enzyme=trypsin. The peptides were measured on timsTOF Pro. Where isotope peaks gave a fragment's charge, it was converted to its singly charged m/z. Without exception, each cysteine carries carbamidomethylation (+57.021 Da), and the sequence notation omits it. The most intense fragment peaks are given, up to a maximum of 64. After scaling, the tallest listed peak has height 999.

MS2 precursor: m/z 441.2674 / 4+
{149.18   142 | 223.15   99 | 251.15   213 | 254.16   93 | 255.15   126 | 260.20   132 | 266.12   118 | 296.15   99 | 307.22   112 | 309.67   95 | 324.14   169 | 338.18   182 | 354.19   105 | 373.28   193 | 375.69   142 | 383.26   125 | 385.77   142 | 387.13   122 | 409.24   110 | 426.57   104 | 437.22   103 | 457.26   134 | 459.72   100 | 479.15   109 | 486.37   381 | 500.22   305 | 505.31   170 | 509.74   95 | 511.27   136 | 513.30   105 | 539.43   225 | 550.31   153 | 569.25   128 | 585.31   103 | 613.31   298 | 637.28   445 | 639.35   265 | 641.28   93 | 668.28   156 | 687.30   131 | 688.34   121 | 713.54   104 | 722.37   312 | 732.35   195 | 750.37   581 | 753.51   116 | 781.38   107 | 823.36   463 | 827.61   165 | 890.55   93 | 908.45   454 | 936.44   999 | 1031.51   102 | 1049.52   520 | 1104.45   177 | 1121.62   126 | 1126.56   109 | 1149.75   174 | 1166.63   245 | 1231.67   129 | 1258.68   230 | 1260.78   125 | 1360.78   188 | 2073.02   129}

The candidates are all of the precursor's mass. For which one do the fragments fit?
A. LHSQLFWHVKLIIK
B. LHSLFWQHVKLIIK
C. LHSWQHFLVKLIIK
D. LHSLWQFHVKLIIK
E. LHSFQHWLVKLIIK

Candidate E: LHSFQHWLVKLIIK.

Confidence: high, 99%
Peak identities: 260.20 (y2), 373.28 (y3), 486.37 (y4), 1149.75 (y9), 251.15 (b2), 338.18 (b3), 613.31 (b5), 750.37 (b6), 375.69 (b6++), 936.44 (b7), 1049.52 (b8), 1260.78 (y10-NH3), 732.35 (b6-H2O), 459.72 (b7-H2O++), 1031.51 (b8-H2O), 1258.68 (b10-H2O), 223.15 (a2), 585.31 (a5), 722.37 (a6), 908.45 (a7)